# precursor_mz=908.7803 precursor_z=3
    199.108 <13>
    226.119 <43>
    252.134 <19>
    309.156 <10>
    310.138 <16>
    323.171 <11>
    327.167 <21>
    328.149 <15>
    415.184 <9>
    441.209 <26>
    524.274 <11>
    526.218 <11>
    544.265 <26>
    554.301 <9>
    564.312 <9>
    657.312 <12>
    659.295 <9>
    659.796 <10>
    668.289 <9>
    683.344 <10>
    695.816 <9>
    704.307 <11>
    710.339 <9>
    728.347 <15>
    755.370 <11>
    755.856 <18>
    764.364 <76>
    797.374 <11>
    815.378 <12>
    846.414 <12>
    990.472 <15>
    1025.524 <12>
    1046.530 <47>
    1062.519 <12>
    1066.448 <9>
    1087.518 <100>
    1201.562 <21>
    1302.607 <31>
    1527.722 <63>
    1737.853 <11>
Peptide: ATPTESELASPIPQTNPGSYEELHR, 90%
Modifications: none
Formula: C117H182N32O43
Error: +5.6 ppm
Explained intensity: 73%
From protein: Mitochondrial import receptor subunit TOM40 homolog (tomm-40, Q18090)
Residues: 2-26
Neutral mass: 2723.319 Da
Order not shown by the fragments: A1-S10, P11-I12, P13-Q14, G18-S19, E22-R25
Peak assignments: 199.11 [internal-TP] | 226.12 [internal-PQ] | 252.13 [b3-H2O+] | 309.16 [internal-PQT-H2O] | 310.14 [internal-PTE-H2O] | 327.17 [internal-PQT] | 328.15 [internal-PTE] | 415.18 [internal-PTES] | 441.21 [internal-PQTN] | 544.27 [y9++] | 554.30 [y4+] | 657.31 [internal-PTESEL] | 683.34 [y5+] | 755.37 [y13-H2O++] | 755.86 [y13-NH3++] | 764.36 [y13++] | 846.41 [y6+] | 990.47 [y8+] | 1087.52 [y9+] | 1201.56 [y10+] | 1302.61 [y11+] | 1527.72 [y13+] | 1737.85 [y15+]

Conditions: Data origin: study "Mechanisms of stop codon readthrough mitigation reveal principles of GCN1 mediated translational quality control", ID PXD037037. Organisms in this study: Caenorhabditis elegans and Homo sapiens. Protease used: trypsin. The peptide ions were fragmented by HCD; the mass spectrometer was Q Exactive HF.